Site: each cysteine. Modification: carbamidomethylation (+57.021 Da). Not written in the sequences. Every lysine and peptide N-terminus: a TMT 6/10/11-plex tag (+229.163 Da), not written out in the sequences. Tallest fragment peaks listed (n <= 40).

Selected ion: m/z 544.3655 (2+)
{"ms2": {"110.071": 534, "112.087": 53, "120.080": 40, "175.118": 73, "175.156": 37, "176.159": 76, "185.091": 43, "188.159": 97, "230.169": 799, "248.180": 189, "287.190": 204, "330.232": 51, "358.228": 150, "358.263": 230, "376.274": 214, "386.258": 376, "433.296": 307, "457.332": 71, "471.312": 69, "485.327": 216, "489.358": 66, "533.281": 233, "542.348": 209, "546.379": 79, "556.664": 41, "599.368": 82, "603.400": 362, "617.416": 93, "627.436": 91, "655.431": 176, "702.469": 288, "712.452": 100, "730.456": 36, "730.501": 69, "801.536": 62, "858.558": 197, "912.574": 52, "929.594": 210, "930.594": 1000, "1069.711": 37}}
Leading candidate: GVVGIGK
Reliability: 0.99
Other contenders: n/a
PTMs: only the fixed ones | Chemical formula: C44[13C]8H92N10[15N]2O12 | Monoisotopic mass: 1086.7167 Da | Mass error: -0.2 ppm | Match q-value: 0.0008 | Precursor neutral mass: 1086.716 Da | Order taken from the database: none
Peak annotations: 376.274 [y1+], 433.296 [y2+], 546.379 [y3+], 603.400 [y4+], 702.469 [y5+], 801.536 [y6+], 287.190 [b1+], 386.258 [b2+], 485.327 [b3+], 542.348 [b4+], 655.431 [b5+], 712.452 [b6+], 358.263 [a2+], 457.332 [a3+], 627.436 [a5+], 230.169 [tag ion]

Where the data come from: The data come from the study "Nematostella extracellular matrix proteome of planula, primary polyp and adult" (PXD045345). Origin (species): Nematostella vectensis. Conditions of this sample: material: decellularized mesoglea (extracellular matrix). Digest: trypsin. The data come from Q Exactive.